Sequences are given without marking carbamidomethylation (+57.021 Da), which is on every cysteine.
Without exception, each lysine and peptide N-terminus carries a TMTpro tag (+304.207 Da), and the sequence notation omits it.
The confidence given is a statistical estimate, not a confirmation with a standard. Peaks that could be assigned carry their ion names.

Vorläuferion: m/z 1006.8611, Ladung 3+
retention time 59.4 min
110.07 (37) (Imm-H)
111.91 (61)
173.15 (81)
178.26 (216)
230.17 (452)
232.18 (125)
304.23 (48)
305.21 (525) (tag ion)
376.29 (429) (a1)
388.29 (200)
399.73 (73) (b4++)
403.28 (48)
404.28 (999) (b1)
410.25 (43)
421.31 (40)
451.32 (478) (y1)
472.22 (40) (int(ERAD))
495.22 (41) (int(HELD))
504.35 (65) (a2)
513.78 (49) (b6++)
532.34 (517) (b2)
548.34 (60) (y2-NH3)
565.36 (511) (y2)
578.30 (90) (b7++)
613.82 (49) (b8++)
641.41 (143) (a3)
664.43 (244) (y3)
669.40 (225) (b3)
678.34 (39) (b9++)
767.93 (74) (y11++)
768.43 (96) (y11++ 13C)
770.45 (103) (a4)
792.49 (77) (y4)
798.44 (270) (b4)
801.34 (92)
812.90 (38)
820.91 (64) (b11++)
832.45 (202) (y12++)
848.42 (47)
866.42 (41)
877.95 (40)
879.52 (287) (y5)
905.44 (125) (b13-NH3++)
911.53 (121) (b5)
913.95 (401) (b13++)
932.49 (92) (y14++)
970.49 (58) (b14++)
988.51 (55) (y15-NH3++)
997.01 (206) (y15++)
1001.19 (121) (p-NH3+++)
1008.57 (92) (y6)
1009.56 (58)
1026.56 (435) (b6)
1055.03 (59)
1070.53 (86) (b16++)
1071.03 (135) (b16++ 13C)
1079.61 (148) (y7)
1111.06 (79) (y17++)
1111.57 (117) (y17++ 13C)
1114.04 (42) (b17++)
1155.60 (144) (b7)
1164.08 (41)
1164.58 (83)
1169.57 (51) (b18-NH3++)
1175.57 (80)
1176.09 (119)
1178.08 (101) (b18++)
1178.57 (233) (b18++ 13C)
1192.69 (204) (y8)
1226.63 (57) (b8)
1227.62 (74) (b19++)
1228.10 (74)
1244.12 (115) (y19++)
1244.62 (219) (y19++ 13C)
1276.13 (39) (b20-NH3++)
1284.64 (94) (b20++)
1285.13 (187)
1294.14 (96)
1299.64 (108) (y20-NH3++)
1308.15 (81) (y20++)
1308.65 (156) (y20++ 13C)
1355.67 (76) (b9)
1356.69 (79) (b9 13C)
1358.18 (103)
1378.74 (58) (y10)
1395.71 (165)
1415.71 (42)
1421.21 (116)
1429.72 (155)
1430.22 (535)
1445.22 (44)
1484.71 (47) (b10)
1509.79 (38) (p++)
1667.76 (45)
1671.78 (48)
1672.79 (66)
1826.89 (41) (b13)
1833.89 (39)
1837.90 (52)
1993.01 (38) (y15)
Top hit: VQHELDEAEERADIAESQVNK (99%)
Modifications: only the fixed ones
Monoisotopic mass: 3017.5551 Da
Cleavages seen: 19 of 20
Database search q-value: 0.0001
Neutral mass: 3017.561 Da
Order not shown by the fragments: A12-D13

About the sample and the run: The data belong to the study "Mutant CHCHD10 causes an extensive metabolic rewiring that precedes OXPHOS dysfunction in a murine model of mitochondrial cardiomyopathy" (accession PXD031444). The sample derives from Mus musculus. Conditions of this sample: material: heart. The protein sample was treated with trypsin for digestion. Fragment spectra were generated by HCD and measured on Orbitrap Fusion Lumos.